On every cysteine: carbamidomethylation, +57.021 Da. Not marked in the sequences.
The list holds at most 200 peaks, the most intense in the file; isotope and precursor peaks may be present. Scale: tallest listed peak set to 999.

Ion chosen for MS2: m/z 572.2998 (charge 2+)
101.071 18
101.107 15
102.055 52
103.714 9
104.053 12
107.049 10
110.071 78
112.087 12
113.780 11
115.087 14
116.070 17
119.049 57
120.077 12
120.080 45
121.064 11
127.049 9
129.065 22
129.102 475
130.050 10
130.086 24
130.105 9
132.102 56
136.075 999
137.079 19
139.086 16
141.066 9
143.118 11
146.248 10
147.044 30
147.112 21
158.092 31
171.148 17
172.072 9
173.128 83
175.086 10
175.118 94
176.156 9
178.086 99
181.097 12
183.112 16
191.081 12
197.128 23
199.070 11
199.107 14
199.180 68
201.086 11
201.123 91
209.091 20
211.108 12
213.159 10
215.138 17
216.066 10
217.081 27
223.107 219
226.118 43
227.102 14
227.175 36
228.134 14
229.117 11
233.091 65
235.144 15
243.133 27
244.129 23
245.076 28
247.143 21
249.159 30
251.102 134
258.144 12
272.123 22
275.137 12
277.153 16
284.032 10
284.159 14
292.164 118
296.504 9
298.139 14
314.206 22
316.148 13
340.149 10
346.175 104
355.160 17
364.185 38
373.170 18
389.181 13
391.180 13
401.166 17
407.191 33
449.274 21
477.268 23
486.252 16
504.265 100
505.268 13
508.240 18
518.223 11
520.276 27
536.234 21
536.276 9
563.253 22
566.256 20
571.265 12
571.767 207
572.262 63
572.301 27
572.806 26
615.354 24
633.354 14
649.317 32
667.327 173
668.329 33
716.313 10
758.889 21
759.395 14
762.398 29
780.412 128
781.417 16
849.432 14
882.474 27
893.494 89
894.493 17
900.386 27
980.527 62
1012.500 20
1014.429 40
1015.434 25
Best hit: YSLLYKDEL - firm, 99%
Modifications: none; Error: -0.8 ppm; Intensity explained: 59%; Bond coverage: 6 of 8; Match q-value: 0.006; Order taken from the database: K6-E8
Assigned peaks:
mz,ion
101.107,imm K
102.055,imm E
132.102,y1
136.075,imm Y
137.079,imm Y isotope
173.128,internal-SL-CO
183.112,internal-SL-H2O
199.180,internal-LL-CO
201.123,internal-SL
217.081,internal-DE-CO
223.107,a2
227.175,internal-LL
233.091,b2-H2O
243.133,y2-H2O
244.129,internal-KD
245.076,internal-DE
249.159,internal-LY-CO
251.102,b2
277.153,internal-LY
292.164,internal-YK
314.206,internal-SLL
346.175,b3-H2O
355.160,internal-KDE-H2O
364.185,b3
373.170,internal-KDE
407.191,internal-YKD
449.274,a4
477.268,b4
486.252,y4-H2O
504.265,y4
505.268,y4 isotope
520.276,internal-LYKD
536.234,internal-YKDE
572.301,p++
572.806,p++ isotope
649.317,y5-H2O
667.327,y5
668.329,y5 isotope
762.398,y6-H2O
780.412,y6
781.417,y6 isotope
893.494,y7
894.493,y7 isotope
980.527,y8
1012.500,b8

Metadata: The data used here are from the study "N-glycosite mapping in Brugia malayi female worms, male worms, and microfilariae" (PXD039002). In terms of species, the sample is from Brugia malayi. Conditions of this sample: material: whole worms; time: adult male; treatment: PNGase F deglycosylation in 18O water; extract: total tryptic peptides (no enrichment). Cleaved with trypsin. Spectra were acquired on Q Exactive.